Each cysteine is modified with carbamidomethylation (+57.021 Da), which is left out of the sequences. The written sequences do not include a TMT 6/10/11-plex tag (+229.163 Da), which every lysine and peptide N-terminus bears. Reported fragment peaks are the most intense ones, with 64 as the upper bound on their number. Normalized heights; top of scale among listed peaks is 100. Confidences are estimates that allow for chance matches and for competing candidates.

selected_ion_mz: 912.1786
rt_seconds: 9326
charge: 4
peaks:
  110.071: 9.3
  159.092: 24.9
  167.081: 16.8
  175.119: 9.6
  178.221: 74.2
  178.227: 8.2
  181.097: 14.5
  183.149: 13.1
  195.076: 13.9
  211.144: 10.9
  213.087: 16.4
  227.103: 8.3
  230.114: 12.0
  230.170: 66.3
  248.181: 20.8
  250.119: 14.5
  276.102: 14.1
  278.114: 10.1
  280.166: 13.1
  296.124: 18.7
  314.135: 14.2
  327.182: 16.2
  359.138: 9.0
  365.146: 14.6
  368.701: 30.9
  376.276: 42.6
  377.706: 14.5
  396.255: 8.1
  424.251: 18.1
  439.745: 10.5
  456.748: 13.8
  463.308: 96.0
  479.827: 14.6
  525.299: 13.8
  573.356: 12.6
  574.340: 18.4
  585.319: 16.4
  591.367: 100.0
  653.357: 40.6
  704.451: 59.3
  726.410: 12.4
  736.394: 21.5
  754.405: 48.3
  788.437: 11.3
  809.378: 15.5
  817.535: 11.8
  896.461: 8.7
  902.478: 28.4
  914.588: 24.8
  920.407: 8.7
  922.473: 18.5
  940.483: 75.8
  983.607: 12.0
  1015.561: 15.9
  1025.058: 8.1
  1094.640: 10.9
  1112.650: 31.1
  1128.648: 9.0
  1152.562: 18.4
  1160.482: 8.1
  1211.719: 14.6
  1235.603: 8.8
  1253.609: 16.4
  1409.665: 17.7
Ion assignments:
  110.071 H immonium
  159.092 W immonium
  183.149 internal PL-CO
  211.144 internal PL
  213.087 internal PD
  227.103 internal PE
  230.114 internal TQ
  230.170 tag ion
  276.102 internal M(+15.99)Q
  296.124 internal PDT-H2O
  314.135 internal PDT
  327.182 b4++
  368.701 b5-H2O++
  376.276 y1
  377.706 b5++
  396.255 a2
  424.251 b2
  463.308 y2
  525.299 b3
  573.356 y3-H2O
  574.340 y3-NH3
  591.367 y3
  653.357 b4
  704.451 y4
  726.410 a5
  736.394 b5-H2O
  754.405 b5
  817.535 y5
  914.588 y6
  922.473 b6-H2O
  940.483 b6
  983.607 y7-H3PO4
  1112.650 y8-H3PO4
  1152.562 b8
  1211.719 y9-H3PO4
  1235.603 b9-H2O
  1253.609 b9
  1409.665 b11-H3PO4
What it could be:
- GHTQTWPDTSS(+79.97)PEVM(+15.99)QTQVES(+79.97)PLLQSK (75%)
- GHTQTWPDTS(+79.97)SPEVM(+15.99)QTQVES(+79.97)PLLQSK (20%)
The peaks do not settle the modification site.
Source protein: Serine/arginine repetitive matrix protein 2 (Srrm2, Q8BTI8) | Protein positions: 1028-1054 | Protein's organism: Mus musculus

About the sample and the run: The sample under study is from Mus musculus. Sample conditions: strain: mouse embryonic fibroblasts; material: cells; medium: 25 mM glucose medium; extract: Fe-NTA phosphopeptide enrichment; mixed genotypes: IRE1 knockout and IRE1 knockout with IRE1-HA re-expression. Proteins were digested with trypsin. Instrument: Orbitrap Fusion Lumos; fragmentation: HCD.